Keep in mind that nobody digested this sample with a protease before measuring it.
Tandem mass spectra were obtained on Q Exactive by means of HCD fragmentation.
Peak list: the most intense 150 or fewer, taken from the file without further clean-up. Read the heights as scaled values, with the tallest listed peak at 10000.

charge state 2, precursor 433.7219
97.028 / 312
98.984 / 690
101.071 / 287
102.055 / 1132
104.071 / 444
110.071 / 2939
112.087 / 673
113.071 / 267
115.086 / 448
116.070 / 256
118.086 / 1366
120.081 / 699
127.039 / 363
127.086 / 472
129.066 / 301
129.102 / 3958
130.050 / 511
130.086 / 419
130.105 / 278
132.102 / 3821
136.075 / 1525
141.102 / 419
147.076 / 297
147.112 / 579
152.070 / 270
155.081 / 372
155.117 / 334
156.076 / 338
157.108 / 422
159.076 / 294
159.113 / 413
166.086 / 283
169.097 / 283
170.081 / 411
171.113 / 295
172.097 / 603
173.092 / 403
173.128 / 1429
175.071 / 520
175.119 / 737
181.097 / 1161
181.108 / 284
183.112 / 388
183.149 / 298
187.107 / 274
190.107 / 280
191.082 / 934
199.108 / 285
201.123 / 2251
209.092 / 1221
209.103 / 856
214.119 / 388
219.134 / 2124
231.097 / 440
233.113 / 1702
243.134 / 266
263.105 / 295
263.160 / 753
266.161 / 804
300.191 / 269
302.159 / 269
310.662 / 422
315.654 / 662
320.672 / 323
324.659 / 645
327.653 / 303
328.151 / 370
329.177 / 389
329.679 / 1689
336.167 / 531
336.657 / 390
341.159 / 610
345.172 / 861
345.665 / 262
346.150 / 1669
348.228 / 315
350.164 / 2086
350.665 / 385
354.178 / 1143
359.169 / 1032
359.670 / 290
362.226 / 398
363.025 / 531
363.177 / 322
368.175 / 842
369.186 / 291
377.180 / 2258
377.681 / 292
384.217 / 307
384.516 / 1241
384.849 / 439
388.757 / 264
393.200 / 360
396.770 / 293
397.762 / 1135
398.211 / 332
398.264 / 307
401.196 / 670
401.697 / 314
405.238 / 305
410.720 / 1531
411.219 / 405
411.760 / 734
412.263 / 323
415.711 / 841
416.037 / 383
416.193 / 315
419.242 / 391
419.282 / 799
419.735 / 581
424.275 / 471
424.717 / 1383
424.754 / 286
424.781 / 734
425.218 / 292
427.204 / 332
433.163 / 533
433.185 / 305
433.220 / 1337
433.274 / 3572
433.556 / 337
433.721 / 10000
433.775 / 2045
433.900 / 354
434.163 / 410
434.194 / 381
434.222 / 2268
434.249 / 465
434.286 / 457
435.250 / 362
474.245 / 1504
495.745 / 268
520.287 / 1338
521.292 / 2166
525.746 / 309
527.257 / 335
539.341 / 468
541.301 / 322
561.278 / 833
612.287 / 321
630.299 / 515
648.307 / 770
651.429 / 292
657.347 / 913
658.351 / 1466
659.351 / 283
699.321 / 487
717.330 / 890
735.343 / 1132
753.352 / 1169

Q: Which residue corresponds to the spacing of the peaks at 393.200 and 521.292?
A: The peaks are 128.092 apart, matching lysine (K) with residue mass 128.095.

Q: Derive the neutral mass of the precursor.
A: Computed: 865.429 Da. Method: (m/z − 1.00728) × 2.

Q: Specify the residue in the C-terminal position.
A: L/I (leucine or isoleucine).

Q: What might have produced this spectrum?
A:
* [Gln->pyro-Glu]-QPHKSSSL | 0.99

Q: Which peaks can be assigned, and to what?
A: 132.102 y(1), 219.134 y(2), 393.200 y(4), 521.292 y(5), 658.351 y(6), 329.679 y(6)^2, 209.092 b(2), 346.150 b(3), 474.245 b(4), 561.278 b(5), 648.307 b(6), 324.659 b(6)^2, 735.343 b(7), 368.175 b(7)^2, 201.123 y(2)-18, 320.672 y(6)-18^2, 191.082 b(2)-18, 630.299 b(6)-18, 315.654 b(6)-18^2, 717.330 b(7)-18, 359.169 b(7)-18^2, 181.097 a(2), 424.717 p-18^2, 433.721 p^2, 101.071 imm. Q, 110.071 imm. H, 359.670 b(7)-18^2 M+1, 425.218 p-18^2 M+1, 659.351 y(6) M+1

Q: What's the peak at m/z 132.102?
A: You are looking at y(1) at m/z 132.102, which corresponds to the last residue (L), charge 1+.

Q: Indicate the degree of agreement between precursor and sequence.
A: Theoretical m/z 433.7220; mass error -0.2 ppm.